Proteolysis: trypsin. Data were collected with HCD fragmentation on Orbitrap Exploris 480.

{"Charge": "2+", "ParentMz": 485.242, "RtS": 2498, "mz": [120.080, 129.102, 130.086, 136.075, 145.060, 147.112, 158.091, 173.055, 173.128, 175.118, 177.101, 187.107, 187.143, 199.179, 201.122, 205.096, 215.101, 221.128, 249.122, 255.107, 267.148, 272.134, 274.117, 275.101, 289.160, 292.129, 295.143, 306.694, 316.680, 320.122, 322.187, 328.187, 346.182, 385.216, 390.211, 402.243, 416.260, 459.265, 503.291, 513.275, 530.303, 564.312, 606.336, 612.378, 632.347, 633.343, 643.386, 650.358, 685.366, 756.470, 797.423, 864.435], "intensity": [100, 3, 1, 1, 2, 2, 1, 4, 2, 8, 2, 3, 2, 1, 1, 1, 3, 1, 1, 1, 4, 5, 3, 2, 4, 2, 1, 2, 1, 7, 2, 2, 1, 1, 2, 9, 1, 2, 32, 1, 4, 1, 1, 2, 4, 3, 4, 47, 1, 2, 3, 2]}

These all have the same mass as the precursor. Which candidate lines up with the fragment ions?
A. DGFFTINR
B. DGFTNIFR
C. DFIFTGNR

A: DGFFTINR. The counts of b and y ions that match are 8 for A, 6 for B and 3 for C.

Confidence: 99%
Peak assignments: 120.080 (immonium F); 145.060 (a2); 158.091 (y1-NH3); 173.055 (b2); 175.118 (y1); 177.101 (internal GF-CO); 205.096 (internal GF); 221.128 (internal FT-CO); 249.122 (internal FT); 267.148 (internal FF-CO); 272.134 (y2-NH3); 289.160 (y2); 292.129 (a3); 295.143 (internal FF); 316.680 (y5-H2O^2); 320.122 (b3); 385.216 (y3-NH3); 390.211 (y6-H2O^2); 402.243 (y3); 503.291 (y4); 632.347 (y5-H2O); 650.358 (y5); 797.423 (y6)